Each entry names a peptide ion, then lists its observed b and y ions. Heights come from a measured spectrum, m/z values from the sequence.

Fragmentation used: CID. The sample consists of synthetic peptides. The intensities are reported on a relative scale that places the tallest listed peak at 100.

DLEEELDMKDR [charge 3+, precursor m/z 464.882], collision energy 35
175.119=1 y1,
209.624=1 y3^2,
229.118=10 b2,
275.144=3 y4^2,
290.146=1 y2,
332.658=3 y5^2,
358.161=3 b3,
389.200=3 y6^2,
418.241=1 y3,
453.721=4 y7^2,
487.203=1 b4,
518.242=28 y8^2,
549.281=1 y4,
552.250=1 b9^2,
582.764=100 y9^2,
609.763=1 b10^2,
616.246=1 b5,
639.306=2 y10^2,
664.308=1 y5,
729.330=1 b6,
777.392=1 y6,
844.357=1 b7,
975.398=1 b8

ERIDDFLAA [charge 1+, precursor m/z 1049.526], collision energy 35
399.235=2 b3,
421.245=1 y4,
514.262=41 b4,
536.271=1 y5,
629.289=100 b5,
651.298=1 y6,
764.383=1 y7,
776.357=8 b6,
889.441=12 b7,
920.484=42 y8,
960.479=31 b8

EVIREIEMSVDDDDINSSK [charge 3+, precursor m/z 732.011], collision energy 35
229.118=1 b2,
234.145=2 y2,
314.177=1 b5^2,
321.177=6 y3,
332.169=1 y6^2,
342.202=1 b3,
389.682=1 y7^2,
435.220=19 y4,
435.240=19 b7^2,
447.196=2 y8^2,
498.303=2 b4,
500.760=9 b8^2,
504.709=3 y9^2,
544.276=22 b9^2,
548.304=5 y5,
554.244=9 y10^2,
593.810=10 b10^2,
597.760=7 y11^2,
651.324=14 b11^2,
663.280=17 y12^2,
663.331=17 y6,
708.837=14 b12^2,
740.430=7 b6,
766.351=7 b13^2,
778.358=13 y7,
823.864=4 b14^2,
848.865=1 y15^2,
869.473=13 b7,
880.406=16 b15^2,
893.385=21 y8,
937.428=12 b16^2,
980.944=10 b17^2,
983.457=7 y17^2,
1000.513=9 b8,
1008.412=100 y9,
1024.460=6 b18^2,
1032.991=2 y18^2,
1087.545=8 b9,
1107.480=9 y10,
1186.614=3 b10,
1194.512=4 y11,
1301.641=1 b11,
1325.553=1 y12,
1454.595=1 y13,
1646.721=1 b14

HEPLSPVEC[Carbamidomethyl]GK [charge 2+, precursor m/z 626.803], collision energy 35
204.134=1 y2,
267.109=30 b2,
331.169=1 b6^2,
345.168=1 y6^2,
364.162=2 b3,
364.165=2 y3,
388.684=1 y7^2,
445.224=1 b8^2,
445.226=1 y8^2,
477.246=1 b4,
493.208=2 y4,
493.752=1 y9^2,
553.750=1 b10^2,
558.274=2 y10^2,
564.278=2 b5,
592.276=1 y5,
661.330=1 b6,
689.329=7 y6,
760.399=1 b7,
776.361=4 y7,
889.441=3 b8,
889.445=3 y8,
986.498=100 y9,
1049.472=1 b9,
1106.494=1 b10,
1115.540=5 y10

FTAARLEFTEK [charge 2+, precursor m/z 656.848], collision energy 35
249.123=7 b2,
274.153=1 b5^2,
276.155=11 y2,
320.160=1 b3,
327.161=1 y5^2,
377.203=18 y3,
391.198=2 b4,
395.216=2 b7^2,
461.753=1 y7^2,
468.751=3 b8^2,
497.272=6 y8^2,
519.274=5 b9^2,
524.271=56 y4,
532.790=29 y9^2,
547.299=20 b5,
583.314=32 y10^2,
583.796=32 b10^2,
660.383=4 b6,
766.398=14 y6,
789.425=100 b7,
922.499=7 y7,
936.494=49 b8,
993.536=22 y8,
1037.542=43 b9,
1064.573=25 y9,
1165.621=8 y10,
1166.584=92 b10

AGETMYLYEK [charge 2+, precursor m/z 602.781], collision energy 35
258.108=16 b3,
276.155=12 y2,
358.187=1 y5^2,
359.156=13 b4,
439.219=59 y3,
474.231=1 y7^2,
490.197=37 b5,
538.752=17 y8^2,
552.303=37 y4,
567.263=4 y9^2,
653.260=13 b6,
715.366=100 y5,
766.344=27 b7,
846.407=50 y6,
929.407=15 b8,
947.454=58 y7,
1058.450=15 b9,
1076.497=7 y8,
1133.518=4 y9

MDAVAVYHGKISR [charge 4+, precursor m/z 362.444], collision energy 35
175.119=1 y1,
187.455=10 y5^3,
188.121=2 y3^2,
233.142=2 y6^3,
247.075=13 b2,
252.169=1 y4^2,
262.151=2 y2,
280.679=2 y5^2,
287.496=6 y7^3,
318.112=4 b3,
320.519=13 y8^3,
344.198=20 y9^3,
349.209=9 y6^2,
358.180=1 b10^3,
375.235=1 y3,
377.221=20 y10^3,
400.900=36 y11^3,
417.180=5 b4,
424.885=1 b12^3,
430.741=59 y7^2,
439.242=100 y12^3,
480.275=28 y8^2,
488.217=9 b5,
503.330=1 y4,
515.793=76 y9^2,
536.766=1 b10^2,
560.352=1 y5,
565.327=38 y10^2,
587.286=1 b6,
593.308=1 b11^2,
600.846=1 y11^2,
636.824=1 b12^2,
658.359=1 y12^2,
697.410=1 y6,
750.349=1 b7,
860.474=1 y7,
887.408=1 b8,
944.429=1 b9,
959.542=1 y8

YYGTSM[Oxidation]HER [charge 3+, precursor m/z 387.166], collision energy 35
175.119=2 y1,
221.114=1 y3^2,
294.632=1 y4^2,
304.162=1 y2,
327.134=21 b2,
338.148=2 y5^2,
417.182=100 y7^2,
428.668=1 b7^2,
441.220=1 y3,
485.203=1 b4,
493.190=1 b8^2,
498.714=21 y8^2,
572.235=1 b5,
588.256=1 y4,
675.288=1 y5,
776.336=1 y6,
833.357=1 y7

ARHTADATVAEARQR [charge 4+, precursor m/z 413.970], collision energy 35
152.092=1 y2^2,
156.089=1 b4^3,
175.119=3 y1,
179.768=1 b5^3,
183.106=2 b3^2,
228.146=3 b2,
230.143=1 y3^2,
233.630=12 b4^2,
244.137=1 y6^3,
265.662=65 y4^2,
269.148=11 b5^2,
275.472=1 b8^3,
277.159=1 y7^3,
303.178=2 y2,
310.842=2 y8^3,
326.662=20 b6^2,
330.183=2 y5^2,
332.174=1 b10^3,
334.521=1 y9^3,
362.180=11 b7^2,
365.204=23 b3,
365.701=23 y6^2,
372.863=1 y10^3,
375.188=1 b11^3,
396.542=2 y11^3,
398.867=8 b12^3,
415.236=2 y7^2,
430.225=2 y12^3,
459.279=1 y3,
462.238=4 b9^2,
465.759=47 y8^2,
466.252=47 b4,
475.911=2 y13^3,
497.757=6 b10^2,
501.278=29 y9^2,
527.945=1 y14^3,
530.316=1 y4,
537.289=3 b5,
558.791=100 y10^2,
562.278=12 b11^2,
594.310=8 y11^2,
644.834=2 y12^2,
652.316=2 b6,
659.358=1 y5,
675.847=1 b13^2,
713.363=1 y13^2,
723.353=1 b7,
730.395=1 y6,
824.401=1 b8,
923.469=1 b9,
994.506=1 b10

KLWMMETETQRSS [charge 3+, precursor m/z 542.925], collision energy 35
175.095=1 y3^2,
193.082=3 y2,
239.124=1 y4^2,
242.186=5 b2,
280.157=1 b4^2,
289.648=10 y5^2,
345.677=3 b5^2,
349.183=11 y3,
354.170=2 y6^2,
404.693=13 y7^2,
410.198=9 b6^2,
428.266=12 b3,
460.722=16 b7^2,
469.215=9 y8^2,
477.242=35 y4,
525.243=100 b8^2,
534.735=56 y9^2,
559.306=12 b4,
575.767=21 b9^2,
578.289=35 y5,
600.255=6 y10^2,
639.797=14 b10^2,
690.347=16 b5,
693.295=8 y11^2,
707.332=7 y6,
717.847=29 b11^2,
749.837=9 y12^2,
761.363=48 b12^2,
808.380=7 y7,
819.389=14 b6,
920.437=7 b7,
937.422=2 y8,
1049.479=5 b8,
1150.527=1 b9

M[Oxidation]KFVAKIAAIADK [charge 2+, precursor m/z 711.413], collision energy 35
262.140=12 y2,
276.138=21 b2,
333.177=29 y3,
351.213=1 y7^2,
361.207=1 b6^2,
415.261=1 y8^2,
423.206=35 b3,
446.261=20 y4,
450.779=2 y9^2,
453.267=4 b8^2,
488.786=6 b9^2,
500.314=1 y10^2,
517.298=22 y5,
522.274=29 b4,
545.328=9 b10^2,
573.848=33 y11^2,
580.847=8 b11^2,
588.335=33 y6,
593.312=23 b5,
638.360=56 b12^2,
701.419=51 y7,
721.407=7 b6,
829.514=45 y8,
834.491=16 b7,
900.551=93 y9,
905.528=17 b8,
976.565=15 b9,
999.620=100 y10,
1089.649=34 b10,
1146.688=88 y11,
1160.686=19 b11,
1274.783=8 y12,
1275.713=24 b12